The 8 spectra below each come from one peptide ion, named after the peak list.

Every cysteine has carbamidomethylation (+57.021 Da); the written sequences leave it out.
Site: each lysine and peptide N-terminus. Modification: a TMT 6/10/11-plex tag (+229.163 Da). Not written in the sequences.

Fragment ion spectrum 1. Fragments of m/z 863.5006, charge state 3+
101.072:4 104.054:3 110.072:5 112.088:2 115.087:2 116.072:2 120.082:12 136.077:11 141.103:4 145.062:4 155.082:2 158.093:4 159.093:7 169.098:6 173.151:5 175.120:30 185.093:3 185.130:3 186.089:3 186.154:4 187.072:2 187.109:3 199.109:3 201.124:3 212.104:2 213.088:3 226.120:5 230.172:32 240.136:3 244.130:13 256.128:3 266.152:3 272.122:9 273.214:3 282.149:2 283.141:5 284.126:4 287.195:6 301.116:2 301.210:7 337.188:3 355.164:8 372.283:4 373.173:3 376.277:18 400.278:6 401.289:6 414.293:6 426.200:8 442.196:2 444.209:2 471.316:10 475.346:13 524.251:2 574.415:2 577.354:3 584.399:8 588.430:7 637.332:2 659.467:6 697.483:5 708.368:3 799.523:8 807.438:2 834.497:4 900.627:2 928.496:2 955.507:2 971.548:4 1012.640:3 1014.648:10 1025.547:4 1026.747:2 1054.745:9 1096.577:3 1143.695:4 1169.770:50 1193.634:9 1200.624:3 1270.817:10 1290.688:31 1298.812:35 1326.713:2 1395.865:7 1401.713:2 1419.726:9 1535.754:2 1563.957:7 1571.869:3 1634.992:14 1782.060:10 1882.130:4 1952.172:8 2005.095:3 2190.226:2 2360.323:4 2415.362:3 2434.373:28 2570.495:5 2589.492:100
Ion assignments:
175.120 → y1
524.251 → y4
637.332 → y5
708.368 → y6
807.438 → y7
1025.547 → y9
1096.577 → y10
1193.634 → y11
1290.688 → y12
1419.726 → y13
2005.095 → y16
287.195 → b1
400.278 → b2
471.316 → b3
584.399 → b4
697.483 → b5
1054.745 → b6
1169.770 → b7
1298.812 → b8
1395.865 → b9
1563.957 → b11
1634.992 → b12
1782.060 → b13
1952.172 → b15
158.093 → y1-17
1401.713 → y13-18
372.283 → a2
1026.747 → a6
1270.817 → a8
240.136 → int(PAA)
266.152 → int(PPA)
337.188 → int(PPAA)
112.088 → R-17 immonium
120.082 → F immonium
136.077 → Y immonium
230.172 → tag ion
Proposed peptide: GLALLKDEPPAAFVALYADR (confidence 99%)
Modified residues: only the fixed ones | Bonds covered: 17 of 19 | Order taken from the database: Y17-D19

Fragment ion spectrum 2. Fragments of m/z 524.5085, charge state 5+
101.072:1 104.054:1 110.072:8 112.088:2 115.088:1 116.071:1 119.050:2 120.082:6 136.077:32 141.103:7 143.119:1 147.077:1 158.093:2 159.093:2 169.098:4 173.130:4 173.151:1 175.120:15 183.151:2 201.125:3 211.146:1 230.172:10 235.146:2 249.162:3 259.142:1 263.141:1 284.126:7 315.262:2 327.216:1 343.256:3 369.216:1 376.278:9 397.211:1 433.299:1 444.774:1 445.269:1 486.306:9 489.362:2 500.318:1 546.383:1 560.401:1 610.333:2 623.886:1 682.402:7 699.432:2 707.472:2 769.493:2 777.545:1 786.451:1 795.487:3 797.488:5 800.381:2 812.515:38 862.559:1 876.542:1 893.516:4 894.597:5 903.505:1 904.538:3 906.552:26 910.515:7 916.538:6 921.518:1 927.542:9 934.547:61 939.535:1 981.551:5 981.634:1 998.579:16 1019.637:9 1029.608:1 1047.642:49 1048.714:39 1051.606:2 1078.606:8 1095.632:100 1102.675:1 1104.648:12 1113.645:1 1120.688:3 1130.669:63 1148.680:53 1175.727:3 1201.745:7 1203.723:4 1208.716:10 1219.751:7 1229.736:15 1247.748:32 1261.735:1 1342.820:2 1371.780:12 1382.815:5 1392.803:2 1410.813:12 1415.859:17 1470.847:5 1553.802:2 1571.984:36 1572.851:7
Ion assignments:
175.120 → y1
486.306 → y4
699.432 → y6
812.515 → y7
927.542 → y8
998.579 → y9
1095.632 → y10
1208.716 → y11
1371.780 → y12
1470.847 → y13
786.451 → y14(2+)
500.318 → b2
797.488 → b5
934.547 → b6
1148.680 → b8
1247.748 → b9
1410.813 → b10
158.093 → y1-17
259.142 → y2-17
235.146 → y4-17(2+)
682.402 → y6-17
795.487 → y7-17
910.515 → y8-17
981.551 → y9-17
1078.606 → y10-17
1051.606 → y19-17(2+)
916.538 → b6-18
1130.669 → b8-18
1229.736 → b9-18
1392.803 → b10-18
769.493 → a5
906.552 → a6
1120.688 → a8
1219.751 → a9
1382.815 → a10
141.103 → int(PA-28)
169.098 → int(PA)
173.130 → int(LS-28)
183.151 → int(PL-28)
201.125 → int(LS)
211.146 → int(PL)
263.141 → int(VY)
284.126 → int(PAD)
327.216 → int(LGR)
397.211 → int(LPAD)
610.333 → int(PADLGR)
110.072 → H immonium
112.088 → R-17 immonium
136.077 → Y immonium
230.172 → tag ion
Proposed peptide: NRPLSHITVYLPADLGRPITR (confidence 98%)
Modified residues: only the fixed ones | Bonds covered: 14 of 20 | Order taken from the database: N1-R2, P3-S5, G16-R17, P18-T20

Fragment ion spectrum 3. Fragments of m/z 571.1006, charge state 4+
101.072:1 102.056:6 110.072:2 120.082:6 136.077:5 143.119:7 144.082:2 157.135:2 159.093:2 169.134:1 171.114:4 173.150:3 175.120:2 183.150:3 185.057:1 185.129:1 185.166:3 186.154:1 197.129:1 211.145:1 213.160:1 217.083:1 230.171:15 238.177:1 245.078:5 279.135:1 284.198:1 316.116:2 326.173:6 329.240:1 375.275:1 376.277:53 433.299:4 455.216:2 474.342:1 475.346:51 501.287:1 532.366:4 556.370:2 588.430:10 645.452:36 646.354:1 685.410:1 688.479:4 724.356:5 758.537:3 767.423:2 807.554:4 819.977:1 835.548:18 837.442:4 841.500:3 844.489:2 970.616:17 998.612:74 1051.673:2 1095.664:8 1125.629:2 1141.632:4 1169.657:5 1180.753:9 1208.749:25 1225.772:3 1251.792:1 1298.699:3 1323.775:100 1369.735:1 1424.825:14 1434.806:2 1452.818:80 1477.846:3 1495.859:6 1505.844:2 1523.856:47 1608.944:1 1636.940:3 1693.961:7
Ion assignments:
376.277 → y1
475.346 → y2
238.177 → y2(2+)
588.430 → y3
645.452 → y4
758.537 → y5
688.479 → b2
835.548 → b3
998.612 → b4
1095.664 → b5
1208.749 → b6
1323.775 → b7
1452.818 → b8
1523.856 → b9
1636.940 → b10
1693.961 → b11
1434.806 → b8-18
1505.844 → b9-18
807.554 → a3
970.616 → a4
1180.753 → a6
1424.825 → a8
1495.859 → a9
1608.944 → a10
143.119 → int(LG-28)
157.135 → int(AL-28)
171.114 → int(LG)
183.150 → int(PI-28)
185.129 → int(AL)
185.166 → int(LV-28)
211.145 → int(PI)
213.160 → int(LV)
217.083 → int(DE-28)
245.078 → int(DE)
284.198 → int(LGL)
316.116 → int(DEA)
326.173 → int(PID)
455.216 → int(PIDE)
102.056 → E immonium
120.082 → F immonium
136.077 → Y immonium
230.171 → tag ion
Proposed peptide: TKFYPIDEALGLVK (confidence 99%)
Modified residues: only the fixed ones | Bonds covered: 12 of 13 | Order taken from the database: T1-K2

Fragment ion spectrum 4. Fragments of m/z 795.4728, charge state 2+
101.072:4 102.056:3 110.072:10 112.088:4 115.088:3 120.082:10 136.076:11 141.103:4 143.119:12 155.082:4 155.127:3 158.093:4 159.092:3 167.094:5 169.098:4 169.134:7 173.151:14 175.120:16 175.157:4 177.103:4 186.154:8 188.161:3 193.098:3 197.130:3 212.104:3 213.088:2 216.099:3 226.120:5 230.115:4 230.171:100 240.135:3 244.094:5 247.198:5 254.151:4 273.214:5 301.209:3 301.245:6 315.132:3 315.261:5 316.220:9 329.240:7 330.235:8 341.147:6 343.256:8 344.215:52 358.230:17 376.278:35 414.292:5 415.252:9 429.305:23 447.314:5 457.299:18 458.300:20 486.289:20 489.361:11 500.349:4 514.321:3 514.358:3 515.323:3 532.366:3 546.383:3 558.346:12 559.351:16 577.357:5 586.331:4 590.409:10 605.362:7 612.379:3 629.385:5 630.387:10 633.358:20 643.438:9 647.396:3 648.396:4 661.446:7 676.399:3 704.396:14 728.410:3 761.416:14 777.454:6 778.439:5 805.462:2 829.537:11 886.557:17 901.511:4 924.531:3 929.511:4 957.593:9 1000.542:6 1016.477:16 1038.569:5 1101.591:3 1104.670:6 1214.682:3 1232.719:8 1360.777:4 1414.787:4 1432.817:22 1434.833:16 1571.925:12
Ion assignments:
376.278 → y1
489.361 → y2
590.409 → y3
661.446 → y4
829.537 → y6
886.557 → y7
957.593 → y8
1104.670 → y9
1232.719 → y11
358.230 → b1
415.252 → b2
486.289 → b3
633.358 → b4
704.396 → b5
761.416 → b6
929.511 → b8
1000.542 → b9
1101.591 → b10
1214.682 → b11
643.438 → y4-18
330.235 → a1
605.362 → a4
676.399 → a5
901.511 → a8
226.120 → int(AGP)
240.135 → int(PAA)
101.072 → Q immonium
120.082 → F immonium
230.171 → tag ion
Proposed peptide: QGAFAGPAATLK (confidence 99%)
Modified residues: only the fixed ones | Bonds covered: 10 of 11 | Order taken from the database: P7-A8

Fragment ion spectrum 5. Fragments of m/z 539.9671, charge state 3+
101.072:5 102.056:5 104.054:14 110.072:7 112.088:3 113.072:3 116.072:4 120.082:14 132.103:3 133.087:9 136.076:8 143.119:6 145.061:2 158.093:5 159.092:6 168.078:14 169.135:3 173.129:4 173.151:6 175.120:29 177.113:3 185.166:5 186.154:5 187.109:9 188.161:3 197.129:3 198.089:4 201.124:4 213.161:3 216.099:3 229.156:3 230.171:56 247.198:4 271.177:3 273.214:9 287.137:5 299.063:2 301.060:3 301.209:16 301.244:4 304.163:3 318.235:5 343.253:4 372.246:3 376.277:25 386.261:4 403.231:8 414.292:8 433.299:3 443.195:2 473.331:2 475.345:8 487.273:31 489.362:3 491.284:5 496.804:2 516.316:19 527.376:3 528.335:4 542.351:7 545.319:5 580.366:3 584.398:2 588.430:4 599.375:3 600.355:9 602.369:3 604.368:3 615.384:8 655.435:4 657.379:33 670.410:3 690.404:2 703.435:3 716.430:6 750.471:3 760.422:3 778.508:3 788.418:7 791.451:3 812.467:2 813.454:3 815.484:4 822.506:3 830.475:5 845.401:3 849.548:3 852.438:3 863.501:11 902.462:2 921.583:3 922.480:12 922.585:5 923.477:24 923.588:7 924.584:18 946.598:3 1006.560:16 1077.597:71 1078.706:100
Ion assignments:
175.120 → y1
304.163 → y2
403.231 → y3
516.316 → y4
615.384 → y5
716.430 → y6
830.475 → y7
301.209 → b1
372.246 → b2
487.273 → b3
600.355 → b4
657.379 → b5
788.418 → b6
902.462 → b7
158.093 → y1-17
287.137 → y2-17
812.467 → y7-18
813.454 → y7-17
273.214 → a1
760.422 → a6
102.056 → E immonium
104.054 → M immonium
112.088 → R-17 immonium
230.171 → tag ion
Proposed peptide: AADLGMNTVLVER (confidence 99%)
Modified residues: only the fixed ones | Bonds covered: 12 of 12 | Order taken from the database: none

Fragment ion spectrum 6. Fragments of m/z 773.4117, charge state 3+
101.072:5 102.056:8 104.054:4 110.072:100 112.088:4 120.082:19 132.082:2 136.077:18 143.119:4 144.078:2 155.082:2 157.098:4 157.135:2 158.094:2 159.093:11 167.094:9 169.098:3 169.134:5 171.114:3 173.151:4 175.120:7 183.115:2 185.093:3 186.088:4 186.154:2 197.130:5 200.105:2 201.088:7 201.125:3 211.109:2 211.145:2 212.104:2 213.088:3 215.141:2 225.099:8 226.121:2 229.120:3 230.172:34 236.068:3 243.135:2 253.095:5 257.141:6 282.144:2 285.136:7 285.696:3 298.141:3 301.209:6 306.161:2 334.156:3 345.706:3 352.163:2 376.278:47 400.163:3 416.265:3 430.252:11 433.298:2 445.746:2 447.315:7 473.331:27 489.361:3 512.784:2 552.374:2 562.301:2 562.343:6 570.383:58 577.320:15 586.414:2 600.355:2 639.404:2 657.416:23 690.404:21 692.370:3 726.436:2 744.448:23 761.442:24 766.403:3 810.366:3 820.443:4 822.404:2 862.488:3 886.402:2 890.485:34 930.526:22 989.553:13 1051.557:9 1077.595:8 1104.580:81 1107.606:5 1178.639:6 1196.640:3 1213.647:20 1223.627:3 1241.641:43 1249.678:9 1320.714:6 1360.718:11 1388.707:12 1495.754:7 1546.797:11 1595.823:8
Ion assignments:
376.278 → y1
473.331 → y2
570.383 → y3
285.696 → y3(2+)
657.416 → y4
744.448 → y5
930.526 → y6
1077.595 → y7
301.209 → b1
430.252 → b2
577.320 → b3
690.404 → b4
761.442 → b5
890.485 → b6
989.553 → b7
1104.580 → b8
1241.641 → b9
1388.707 → b10
552.374 → y3-18
639.404 → y4-18
726.436 → y5-18
1196.640 → y8-18
1223.627 → b9-18
822.404 → b12-18(2+)
862.488 → a6
1213.647 → a9
1360.718 → a10
157.098 → int(SP-28)
185.093 → int(SP)
201.088 → int(AE)
201.125 → int(EV-28)
211.109 → int(EV-18)
225.099 → int(DH-28)
229.120 → int(EV)
253.095 → int(DH)
257.141 → int(HF-28)
282.144 → int(SPP)
285.136 → int(HF)
306.161 → int(FW-28)
334.156 → int(FW)
352.163 → int(VDH)
400.163 → int(DHF)
102.056 → E immonium
110.072 → H immonium
120.082 → F immonium
159.093 → W immonium
230.172 → tag ion
Proposed peptide: AEFLAEVDHFWSSPPK (confidence 99%)
Modified residues: only the fixed ones | Bonds covered: 15 of 15 | Order taken from the database: none

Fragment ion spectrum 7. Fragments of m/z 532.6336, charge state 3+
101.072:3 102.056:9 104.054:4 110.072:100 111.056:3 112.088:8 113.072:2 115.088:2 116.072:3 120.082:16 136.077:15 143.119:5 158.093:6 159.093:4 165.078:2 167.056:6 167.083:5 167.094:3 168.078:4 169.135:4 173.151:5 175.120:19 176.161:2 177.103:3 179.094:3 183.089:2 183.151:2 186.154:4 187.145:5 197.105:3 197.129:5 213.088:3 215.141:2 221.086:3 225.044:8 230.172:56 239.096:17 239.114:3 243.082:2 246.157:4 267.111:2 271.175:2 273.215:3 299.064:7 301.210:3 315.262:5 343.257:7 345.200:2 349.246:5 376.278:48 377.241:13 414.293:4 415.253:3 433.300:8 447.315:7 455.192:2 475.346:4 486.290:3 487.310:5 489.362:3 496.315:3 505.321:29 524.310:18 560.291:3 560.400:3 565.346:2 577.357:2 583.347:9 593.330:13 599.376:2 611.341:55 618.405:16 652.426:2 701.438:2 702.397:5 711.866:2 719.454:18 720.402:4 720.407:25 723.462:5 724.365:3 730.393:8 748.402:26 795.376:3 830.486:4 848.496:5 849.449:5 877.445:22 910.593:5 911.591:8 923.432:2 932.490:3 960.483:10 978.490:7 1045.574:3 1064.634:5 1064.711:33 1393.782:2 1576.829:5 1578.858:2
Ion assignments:
376.278 → y1
505.321 → y2
618.405 → y3
719.454 → y4
848.496 → y5
377.241 → b1
524.310 → b2
611.341 → b3
748.402 → b4
877.445 → b5
978.490 → b6
487.310 → y2-18
701.438 → y4-18
830.486 → y5-18
593.330 → b3-18
730.393 → b4-18
960.483 → b6-18
349.246 → a1
496.315 → a2
583.347 → a3
720.407 → a4
849.449 → a5
187.145 → int(TL-28)
197.129 → int(TL-18)
215.141 → int(TL)
239.114 → int(HE-28)
267.111 → int(HE)
455.192 → int(SHET)
102.056 → E immonium
110.072 → H immonium
120.082 → F immonium
230.172 → tag ion
Proposed peptide: FFSHETLEK (confidence 99%)
Modified residues: only the fixed ones | Bonds covered: 8 of 8 | Order taken from the database: none

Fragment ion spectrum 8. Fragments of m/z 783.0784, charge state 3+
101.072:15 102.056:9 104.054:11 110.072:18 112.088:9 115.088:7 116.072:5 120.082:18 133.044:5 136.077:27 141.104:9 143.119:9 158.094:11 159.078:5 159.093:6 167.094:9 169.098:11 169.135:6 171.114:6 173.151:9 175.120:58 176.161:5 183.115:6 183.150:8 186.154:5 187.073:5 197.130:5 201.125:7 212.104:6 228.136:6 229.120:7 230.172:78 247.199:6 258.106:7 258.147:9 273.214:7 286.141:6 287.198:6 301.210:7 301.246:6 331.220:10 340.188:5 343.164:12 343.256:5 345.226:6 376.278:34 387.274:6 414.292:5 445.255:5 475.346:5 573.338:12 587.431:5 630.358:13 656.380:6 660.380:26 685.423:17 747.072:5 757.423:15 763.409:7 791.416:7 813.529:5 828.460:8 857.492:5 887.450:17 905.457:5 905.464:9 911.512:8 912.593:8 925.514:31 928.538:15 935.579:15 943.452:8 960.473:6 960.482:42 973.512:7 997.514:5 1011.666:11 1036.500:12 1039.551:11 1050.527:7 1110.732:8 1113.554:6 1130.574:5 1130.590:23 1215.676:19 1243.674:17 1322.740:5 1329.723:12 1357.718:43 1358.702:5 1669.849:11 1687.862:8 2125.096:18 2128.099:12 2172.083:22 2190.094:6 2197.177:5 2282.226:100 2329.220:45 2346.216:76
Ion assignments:
175.120 → y1
387.274 → y3
573.338 → y5
301.210 → b1
414.292 → b2
685.423 → b4
960.482 → b6
1130.590 → b8
1243.674 → b9
1357.718 → b10
763.409 → b12(2+)
887.450 → b14(2+)
158.094 → y1-17
656.380 → y6-64
757.423 → y7-64
828.460 → y8-64
925.514 → y9-64
943.452 → b6-17
1113.554 → b8-17
273.214 → a1
1215.676 → a9
1329.723 → a10
2346.216 → parent
286.141 → int(DLG)
102.056 → E immonium
104.054 → M immonium
112.088 → R-17 immonium
133.044 → C(cam) immonium
230.172 → tag ion
Proposed peptide: AIRDCDLGLNPATM[+15.9949]GEVIR isolated at M+1 (confidence 90%)
Modified residues: oxidation on M14 | Bonds covered: 11 of 18 | Order taken from the database: R3-D4, C5-D6, L7-G8, P11-A12, T13-M14, G15-E16, V17-I18

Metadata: The sample was obtained from Cupriavidus necator H16. For digestion, trypsin was used. Instrument used: Q Exactive. Fragment peaks have been charge-reduced to 1+ wherever their charge could be determined.